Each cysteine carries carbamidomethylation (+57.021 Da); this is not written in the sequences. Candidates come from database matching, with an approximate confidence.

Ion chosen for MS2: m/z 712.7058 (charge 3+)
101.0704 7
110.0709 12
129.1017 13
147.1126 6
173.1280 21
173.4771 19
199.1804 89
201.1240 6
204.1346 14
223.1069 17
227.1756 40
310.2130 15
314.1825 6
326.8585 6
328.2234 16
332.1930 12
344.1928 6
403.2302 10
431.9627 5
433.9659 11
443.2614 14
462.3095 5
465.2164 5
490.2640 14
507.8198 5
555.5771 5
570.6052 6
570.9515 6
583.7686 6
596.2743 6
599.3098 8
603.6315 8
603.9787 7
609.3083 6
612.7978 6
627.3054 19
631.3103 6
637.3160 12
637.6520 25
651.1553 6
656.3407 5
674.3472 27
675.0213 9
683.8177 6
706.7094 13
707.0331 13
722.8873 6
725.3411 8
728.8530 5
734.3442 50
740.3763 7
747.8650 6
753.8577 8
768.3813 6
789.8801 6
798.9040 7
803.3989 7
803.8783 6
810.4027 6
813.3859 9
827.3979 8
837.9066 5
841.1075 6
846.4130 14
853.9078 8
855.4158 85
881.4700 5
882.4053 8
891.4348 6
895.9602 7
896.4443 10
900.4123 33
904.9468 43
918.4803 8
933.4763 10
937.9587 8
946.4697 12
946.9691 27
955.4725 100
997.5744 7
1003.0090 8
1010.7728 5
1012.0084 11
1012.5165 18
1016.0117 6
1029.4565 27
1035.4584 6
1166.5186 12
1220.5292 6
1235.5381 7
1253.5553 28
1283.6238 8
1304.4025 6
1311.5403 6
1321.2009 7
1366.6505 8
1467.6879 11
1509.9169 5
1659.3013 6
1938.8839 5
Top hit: LLTVK(+114.04)TISHESGEHSAQGK
Confidence in the match: 0.99
Elemental formula: C90H150N28O32 | Calculated mass: 2135.0971 Da | Share of listed intensity explained: 69% | Source protein: Endomucin (Emcn, Q9R0H2) | Observed mass: 2135.096 Da
Assignments:
- imm Q, 101.0704
- imm H, 110.0709
- y1-H2O, 129.1017
- y1, 147.1126
- int TV-CO, 173.1280
- a2, 199.1804
- int TV, 201.1240
- y2, 204.1346
- b2, 227.1756
- b3-H2O, 310.2130
- y3-H2O, 314.1825
- b3, 328.2234
- y3, 332.1930
- int K(+114.04)T, 344.1928
- y4, 403.2302
- int TVK(+114.04), 443.2614
- y5, 490.2640
- y11²⁺, 583.7686
- y16³⁺, 603.6315
- y6-H2O, 609.3083
- y17³⁺, 637.3160
- y17³⁺ iso1, 637.6520
- y13²⁺, 683.8177
- p-H2O³⁺, 706.7094
- p-NH3³⁺, 707.0331
- y14-H2O²⁺, 725.3411
- y14²⁺, 734.3442
- y8, 813.3859
- y15-H2O²⁺, 846.4130
- y15²⁺, 855.4158
- y9-H2O, 882.4053
- y16-NH3²⁺, 896.4443
- y9, 900.4123
- y16²⁺, 904.9468
- y17-H2O²⁺, 946.4697
- y17-NH3²⁺, 946.9691
- y17²⁺, 955.4725
- y18-H2O²⁺, 1003.0090
- y18²⁺, 1012.0084
- y18²⁺ iso1, 1012.5165
- y10, 1029.4565
- y11, 1166.5186
- y12-H2O, 1235.5381
- y12, 1253.5553
- y13, 1366.6505
- y14, 1467.6879

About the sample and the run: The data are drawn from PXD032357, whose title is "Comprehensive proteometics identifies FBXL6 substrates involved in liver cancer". Sample from Mus musculus. Proteolysis: trypsin. The instrument in this experiment was Orbitrap Fusion; ions were fragmented by HCD.